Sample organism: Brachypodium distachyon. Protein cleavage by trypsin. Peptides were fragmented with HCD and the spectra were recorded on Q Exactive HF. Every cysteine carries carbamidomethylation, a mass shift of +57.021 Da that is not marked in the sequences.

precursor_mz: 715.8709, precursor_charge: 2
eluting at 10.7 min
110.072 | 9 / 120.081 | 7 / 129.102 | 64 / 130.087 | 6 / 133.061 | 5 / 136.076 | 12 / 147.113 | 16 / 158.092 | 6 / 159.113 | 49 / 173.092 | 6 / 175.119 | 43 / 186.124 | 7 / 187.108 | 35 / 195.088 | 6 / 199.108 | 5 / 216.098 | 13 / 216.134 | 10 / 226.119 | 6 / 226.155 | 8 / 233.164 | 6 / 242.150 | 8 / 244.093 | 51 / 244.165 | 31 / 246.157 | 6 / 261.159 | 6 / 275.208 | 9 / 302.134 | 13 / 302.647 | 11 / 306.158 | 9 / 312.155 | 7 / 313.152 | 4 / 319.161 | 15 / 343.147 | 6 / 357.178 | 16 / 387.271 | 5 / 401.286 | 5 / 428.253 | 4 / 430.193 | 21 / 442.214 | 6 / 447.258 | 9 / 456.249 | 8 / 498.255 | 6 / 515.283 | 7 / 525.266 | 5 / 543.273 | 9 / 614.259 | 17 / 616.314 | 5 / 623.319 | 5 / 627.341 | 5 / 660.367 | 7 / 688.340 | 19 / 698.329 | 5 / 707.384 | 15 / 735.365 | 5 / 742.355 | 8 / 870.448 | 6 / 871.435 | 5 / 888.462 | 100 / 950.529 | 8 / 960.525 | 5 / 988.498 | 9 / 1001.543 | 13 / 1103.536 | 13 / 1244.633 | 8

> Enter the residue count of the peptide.
A total of 13 residues.

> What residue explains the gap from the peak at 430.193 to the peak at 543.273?
Measured gap 113.080 versus residue mass 113.084: a match to leucine or isoleucine (L/I).

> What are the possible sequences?
SVDQLPMNVGDKK
Probability: 99%

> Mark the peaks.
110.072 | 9 ? / 120.081 | 7 ? / 129.102 | 64 y1-H2O / 130.087 | 6 y1-NH3 / 133.061 | 5 ? / 136.076 | 12 ? / 147.113 | 16 y1 / 158.092 | 6 ? / 159.113 | 49 a2 / 173.092 | 6 ? / 175.119 | 43 ? / 186.124 | 7 ? / 187.108 | 35 b2 / 195.088 | 6 ? / 199.108 | 5 ? / 216.098 | 13 ? / 216.134 | 10 ? / 226.119 | 6 ? / 226.155 | 8 ? / 233.164 | 6 ? / 242.150 | 8 ? / 244.093 | 51 ? / 244.165 | 31 ? / 246.157 | 6 ? / 261.159 | 6 ? / 275.208 | 9 y2 / 302.134 | 13 b3 / 302.647 | 11 ? / 306.158 | 9 ? / 312.155 | 7 ? / 313.152 | 4 ? / 319.161 | 15 ? / 343.147 | 6 ? / 357.178 | 16 internal DQL / 387.271 | 5 ? / 401.286 | 5 ? / 428.253 | 4 ? / 430.193 | 21 b4 / 442.214 | 6 internal PMNV / 447.258 | 9 y4 / 456.249 | 8 internal VDQL / 498.255 | 6 ? / 515.283 | 7 a5 / 525.266 | 5 b5-H2O / 543.273 | 9 b5 / 614.259 | 17 internal PMNVGD / 616.314 | 5 ? / 623.319 | 5 ? / 627.341 | 5 ? / 660.367 | 7 y6 / 688.340 | 19 ? / 698.329 | 5 ? / 707.384 | 15 ? / 735.365 | 5 ? / 742.355 | 8 ? / 870.448 | 6 y8-H2O / 871.435 | 5 y8-NH3 / 888.462 | 100 y8 / 950.529 | 8 ? / 960.525 | 5 ? / 988.498 | 9 ? / 1001.543 | 13 y9 / 1103.536 | 13 ? / 1244.633 | 8 y11

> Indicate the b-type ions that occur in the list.
b2, b3, b4 and b5.

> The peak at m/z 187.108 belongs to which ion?
You are looking at b2 at m/z 187.108, which corresponds to the first 2 residues (SV), charge 1+.